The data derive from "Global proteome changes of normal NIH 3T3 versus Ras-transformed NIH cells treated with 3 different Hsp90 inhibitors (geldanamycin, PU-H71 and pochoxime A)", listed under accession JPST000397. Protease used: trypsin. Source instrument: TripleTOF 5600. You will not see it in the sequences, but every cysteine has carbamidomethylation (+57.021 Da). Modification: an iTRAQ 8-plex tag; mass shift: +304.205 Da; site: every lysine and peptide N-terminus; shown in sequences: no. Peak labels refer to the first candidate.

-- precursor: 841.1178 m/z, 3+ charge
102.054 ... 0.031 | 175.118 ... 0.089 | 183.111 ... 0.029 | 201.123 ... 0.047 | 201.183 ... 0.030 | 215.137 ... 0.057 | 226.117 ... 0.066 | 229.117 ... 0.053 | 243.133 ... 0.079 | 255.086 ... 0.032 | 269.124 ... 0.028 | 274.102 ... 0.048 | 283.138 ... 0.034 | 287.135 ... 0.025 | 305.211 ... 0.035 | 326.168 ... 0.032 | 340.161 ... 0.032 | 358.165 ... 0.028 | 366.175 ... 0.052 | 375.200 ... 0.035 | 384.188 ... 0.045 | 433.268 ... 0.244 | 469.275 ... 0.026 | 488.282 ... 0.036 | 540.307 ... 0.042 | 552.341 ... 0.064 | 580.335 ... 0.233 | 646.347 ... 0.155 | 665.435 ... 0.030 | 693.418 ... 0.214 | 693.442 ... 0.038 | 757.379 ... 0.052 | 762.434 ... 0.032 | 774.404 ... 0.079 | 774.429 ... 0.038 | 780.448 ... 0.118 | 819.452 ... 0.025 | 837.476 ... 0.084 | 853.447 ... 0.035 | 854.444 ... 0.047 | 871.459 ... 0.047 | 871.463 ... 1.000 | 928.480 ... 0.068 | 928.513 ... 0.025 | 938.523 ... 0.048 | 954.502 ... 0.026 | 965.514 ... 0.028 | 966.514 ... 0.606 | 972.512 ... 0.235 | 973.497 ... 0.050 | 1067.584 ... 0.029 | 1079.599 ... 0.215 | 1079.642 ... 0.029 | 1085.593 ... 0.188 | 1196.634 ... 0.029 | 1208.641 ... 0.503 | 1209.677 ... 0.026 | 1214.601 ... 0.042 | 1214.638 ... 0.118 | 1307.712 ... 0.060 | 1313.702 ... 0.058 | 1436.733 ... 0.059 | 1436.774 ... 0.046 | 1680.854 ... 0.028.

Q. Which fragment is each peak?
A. 102.054 (E immonium) | 175.118 (y1) | 183.111 (LS-H2O internal) | 201.123 (LS internal) | 215.137 (LT internal) | 226.117 (PQ internal) | 229.117 (EV internal) | 243.133 (EL internal) | 274.102 (SGE internal) | 283.138 (PQG internal) | 287.135 (y2-NH3) | 305.211 (cleaved tag) | 375.200 (y3) | 384.188 (TPQG internal) | 433.268 (b1) | 488.282 (y4) | 552.341 (a2) | 580.335 (b2) | 646.347 (y6) | 665.435 (a3) | 693.418 (b3) | 757.379 (y7-NH3) | 762.434 (b4-H2O) | 774.404 (y7) | 780.448 (b4) | 819.452 (b5-H2O) | 837.476 (b5) | 853.447 (y8-H2O) | 854.444 (y8-NH3) | 871.459 (y16++) | 871.463 (y8) | 938.523 (a6) | 954.502 (y9-H2O) | 966.514 (b6) | 972.512 (y9) | 1067.584 (y10-H2O) | 1079.599 (b7) | 1085.593 (y10) | 1196.634 (y11-H2O) | 1208.641 (b8) | 1214.638 (y11) | 1307.712 (b9) | 1313.702 (y12) | 1436.774 (b10)

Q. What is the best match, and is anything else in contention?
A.
  QFLSGELEVELTPQGTLAER, very strong, 99%

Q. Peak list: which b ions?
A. b1, b2, b3, b4, b5, b6, b7, b8, b9 and b10.

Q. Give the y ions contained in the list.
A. y1, y3, y4, y6, y7, y8, y9, y10, y11, y12 and y16.

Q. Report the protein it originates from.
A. Succinyl-CoA:3-ketoacid coenzyme A transferase 1, mitochondrial (Oxct1, Q9D0K2), residues 125 to 144.